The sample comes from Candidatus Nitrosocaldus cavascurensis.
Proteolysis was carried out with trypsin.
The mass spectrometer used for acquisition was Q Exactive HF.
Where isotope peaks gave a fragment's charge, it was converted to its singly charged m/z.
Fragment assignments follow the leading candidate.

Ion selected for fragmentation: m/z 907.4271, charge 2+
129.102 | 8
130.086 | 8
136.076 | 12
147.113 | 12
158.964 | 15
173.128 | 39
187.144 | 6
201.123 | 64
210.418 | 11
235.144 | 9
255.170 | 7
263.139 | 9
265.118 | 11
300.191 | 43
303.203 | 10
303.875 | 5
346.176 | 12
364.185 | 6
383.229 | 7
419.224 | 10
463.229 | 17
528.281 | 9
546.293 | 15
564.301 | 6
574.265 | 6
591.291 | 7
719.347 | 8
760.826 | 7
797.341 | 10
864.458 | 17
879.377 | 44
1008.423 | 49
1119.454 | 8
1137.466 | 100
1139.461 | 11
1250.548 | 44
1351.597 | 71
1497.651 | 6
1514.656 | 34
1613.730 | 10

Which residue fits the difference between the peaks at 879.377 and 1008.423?
The interval measures 129.046 and matches glutamate (E), residue mass 129.043.

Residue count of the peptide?
15 residues.

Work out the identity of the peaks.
{"147.113": "y1 +K", "303.203": "y3 +GV", "463.229": "y4 +C(+57.02)", "591.291": "y5 +Q", "719.347": "y6 +Q", "879.377": "y7 +C(+57.02)", "1008.423": "y8 +E", "1137.466": "y9 +E", "1250.548": "y10 +I", "1514.656": "y12 +YT", "1613.730": "y13 +V", "201.123": "b2 +SI", "300.191": "b3 +V", "564.301": "b5 +YT", "129.102": "y1-H2O", "130.086": "y1-NH3", "574.265": "y5-NH3", "1119.454": "y9-H2O", "546.293": "b5-H2O", "173.128": "a2", "235.144": "internal-VY-CO", "263.139": "internal-VY", "265.118": "internal-YT", "346.176": "internal-VYT-H2O", "364.185": "internal-VYT", "136.076": "immonium Y"}

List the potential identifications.
SIVYTIEEC(+57.02)QQC(+57.02)GVK, very high, 99%

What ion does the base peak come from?
m/z 1137.466 represents y9, namely the last 9 residues (EECQQCGVK), charge 1+.

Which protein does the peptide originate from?
Uncharacterized protein (NCAV_1075, A0A2K5ARG7), residues 15 to 29.

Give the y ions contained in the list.
y1, y3, y4, y5, y6, y7, y8, y9, y10, y12 and y13.